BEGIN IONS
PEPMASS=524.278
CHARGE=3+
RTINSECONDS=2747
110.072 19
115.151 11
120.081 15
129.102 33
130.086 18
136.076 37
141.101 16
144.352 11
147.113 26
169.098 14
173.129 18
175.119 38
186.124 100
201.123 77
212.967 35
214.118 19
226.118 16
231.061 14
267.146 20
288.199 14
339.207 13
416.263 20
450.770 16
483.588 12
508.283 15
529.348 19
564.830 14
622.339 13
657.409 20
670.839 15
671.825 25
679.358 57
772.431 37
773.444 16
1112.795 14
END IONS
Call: NVDDLNKDQLQLR (confidence 99%)
Mods: none | Chemical formula: C65H111N21O24 | Explained intensity: 43% | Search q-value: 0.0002 | Source protein: Nesprin-2 (SYNE2, F1MF78) | Residues: 355-367 | Residues whose order the peaks leave open: N1-V2, D3-N6
Peaks accounted for:
mz,ion
175.12,y1
186.12,a2
214.12,b2
231.06,DD internal
288.20,y2
416.26,y3
450.77,y7^2
529.35,y4
657.41,y5
670.84,y11-NH3^2
679.36,y11^2
772.43,y6

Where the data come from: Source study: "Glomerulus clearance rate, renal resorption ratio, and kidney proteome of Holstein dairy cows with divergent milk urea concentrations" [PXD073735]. The sample was taken from Bos taurus. Sample conditions: strain: German Holstein; material: kidney cortex and medulla; medium: total mixed ration, 15% crude protein. Proteolytic enzyme: trypsin. Instrument of acquisition: Q Exactive HF.